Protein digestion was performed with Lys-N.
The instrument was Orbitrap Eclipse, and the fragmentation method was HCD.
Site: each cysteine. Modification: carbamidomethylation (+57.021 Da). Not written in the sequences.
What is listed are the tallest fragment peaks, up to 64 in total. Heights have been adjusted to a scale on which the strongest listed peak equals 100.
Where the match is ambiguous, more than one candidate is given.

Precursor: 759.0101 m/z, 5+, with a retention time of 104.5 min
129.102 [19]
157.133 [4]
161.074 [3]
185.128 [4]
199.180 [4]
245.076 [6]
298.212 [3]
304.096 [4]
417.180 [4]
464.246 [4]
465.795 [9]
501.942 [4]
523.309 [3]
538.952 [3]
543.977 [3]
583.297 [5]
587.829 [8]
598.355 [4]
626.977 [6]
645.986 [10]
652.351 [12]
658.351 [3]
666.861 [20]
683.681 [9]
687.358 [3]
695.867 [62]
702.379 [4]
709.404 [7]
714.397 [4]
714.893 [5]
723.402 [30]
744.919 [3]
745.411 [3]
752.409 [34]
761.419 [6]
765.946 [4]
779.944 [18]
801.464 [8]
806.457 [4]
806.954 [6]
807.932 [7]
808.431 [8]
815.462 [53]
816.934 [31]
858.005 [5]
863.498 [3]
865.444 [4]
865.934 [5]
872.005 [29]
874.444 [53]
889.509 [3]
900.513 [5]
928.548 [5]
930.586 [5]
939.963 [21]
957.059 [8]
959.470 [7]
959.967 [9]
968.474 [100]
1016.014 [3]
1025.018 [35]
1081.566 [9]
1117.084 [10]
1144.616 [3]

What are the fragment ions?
{"y8": 930.586, "y8²⁺": 465.795, "y9²⁺ +D": 523.309, "y10²⁺ +E": 587.829, "y11²⁺ +E": 652.351, "y12²⁺ +S": 695.867, "y12³⁺": 464.246, "y13²⁺ +L": 752.409, "y13³⁺": 501.942, "y14²⁺ +E": 816.934, "y15²⁺ +D": 874.444, "y15³⁺": 583.297, "y16²⁺ +M": 939.963, "y16³⁺": 626.977, "y17²⁺ +G": 968.474, "y17³⁺": 645.986, "y18²⁺ +L": 1025.018, "y18³⁺": 683.681, "y19²⁺ +I": 1081.566, "y20²⁺ +A": 1117.084, "b5": 598.355, "b6 +Y": 761.419, "b7 +K": 889.509, "b11²⁺": 666.861, "b12²⁺ +I": 723.402, "b13²⁺ +I": 779.944, "b14²⁺ +A": 815.462, "b14³⁺": 543.977, "b15²⁺ +I": 872.005, "b16²⁺ +L": 928.548, "b17²⁺ +G": 957.059, "b20²⁺ +MDE": 1144.616, "y12-NH3²⁺": 687.358, "y14-H2O²⁺": 807.932, "y15-H2O²⁺": 865.444, "y15-NH3²⁺": 865.934, "y17-H2O²⁺": 959.470, "y17-NH3²⁺": 959.967, "y18-H2O²⁺": 1016.014, "b11-NH3²⁺": 658.351, "b12-H2O²⁺": 714.397, "b12-NH3²⁺": 714.893, "b14-H2O²⁺": 806.457, "b14-NH3²⁺": 806.954, "b15-NH3²⁺": 863.498, "internal IA-CO": 157.133, "internal IA": 185.128, "internal DE": 245.076, "internal IIA": 298.212, "internal GMD": 304.096, "internal LGMD": 417.180, "y14-H2O²⁺ M+1": 808.431}

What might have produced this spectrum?
KILQDYKSLQDIIAILGMDELSEEDKLTVSRAR
Confidence in the match: 99%

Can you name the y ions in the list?
y8, y9, y10, y11, y12, y13, y14, y15, y16, y17, y18, y19 and y20.

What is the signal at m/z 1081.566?
The ion observed at m/z 1081.566 is y19²⁺. It represents the last 19 residues (ILGMDELSEEDKLTVSRAR), charge 2+.

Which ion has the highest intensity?
m/z 968.474: y17²⁺, the last 17 residues (GMDELSEEDKLTVSRAR), charge 2+.